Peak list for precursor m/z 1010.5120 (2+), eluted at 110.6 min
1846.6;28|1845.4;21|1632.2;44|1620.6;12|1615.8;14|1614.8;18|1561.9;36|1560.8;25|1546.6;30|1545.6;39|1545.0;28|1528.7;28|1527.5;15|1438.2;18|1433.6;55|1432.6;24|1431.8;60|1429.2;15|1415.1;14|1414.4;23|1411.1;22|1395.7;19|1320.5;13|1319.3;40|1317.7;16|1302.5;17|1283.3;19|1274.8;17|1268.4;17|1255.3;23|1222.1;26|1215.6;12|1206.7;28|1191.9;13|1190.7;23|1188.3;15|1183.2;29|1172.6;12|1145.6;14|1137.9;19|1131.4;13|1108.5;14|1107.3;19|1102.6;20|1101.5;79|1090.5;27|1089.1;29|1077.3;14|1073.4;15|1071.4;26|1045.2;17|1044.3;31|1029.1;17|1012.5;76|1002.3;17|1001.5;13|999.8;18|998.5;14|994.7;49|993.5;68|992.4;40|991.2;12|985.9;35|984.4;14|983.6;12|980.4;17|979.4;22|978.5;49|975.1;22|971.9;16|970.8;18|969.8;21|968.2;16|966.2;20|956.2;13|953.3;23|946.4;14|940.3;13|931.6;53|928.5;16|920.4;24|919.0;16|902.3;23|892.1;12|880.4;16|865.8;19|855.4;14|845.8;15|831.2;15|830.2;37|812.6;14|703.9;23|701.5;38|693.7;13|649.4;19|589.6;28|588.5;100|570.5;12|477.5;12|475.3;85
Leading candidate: M(+15.99)IQAEDSQGLTEILSNVR [99%]
Modifications: oxidation on M1
Mass error: +7.5 ppm
Matched intensity: 32%
Bonds covered: 10 of 17
From protein: Prephenate dehydrogenase (CPZ25_013970, A0A4P9CC05)
Position in protein: 262-279
Interpreted peaks: {"475.3": "y4+", "588.5": "y5+", "701.5": "y6+", "830.2": "y7+", "931.6": "y8+", "1044.3": "y9+", "1101.5": "y10+", "1431.8": "y13+", "1560.8": "y14+", "880.4": "y16++", "1545.6": "b14+", "902.3": "b8-NH3+", "1071.4": "b10-H2O+", "1172.6": "b11-H2O+", "1302.5": "b12-NH3+", "1528.7": "b14-NH3+", "1614.8": "b15-H2O+ or y15-NH3+", "1001.5": "parent-H2O++", "589.6": "y5+ M+1", "831.2": "y7+ M+1", "1045.2": "y9+ M+1", "1102.6": "y10+ M+1", "1546.6": "b14+ M+1"}

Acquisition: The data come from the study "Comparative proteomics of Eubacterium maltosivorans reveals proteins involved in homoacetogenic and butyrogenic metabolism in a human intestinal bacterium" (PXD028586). The sample was prepared from Eubacterium maltosivorans. Sample conditions: material: cells; time: late exponential phase. The protease used was trypsin. Setup: LTQ Orbitrap, CID. Fragment m/z values are accurate only to about 0.5.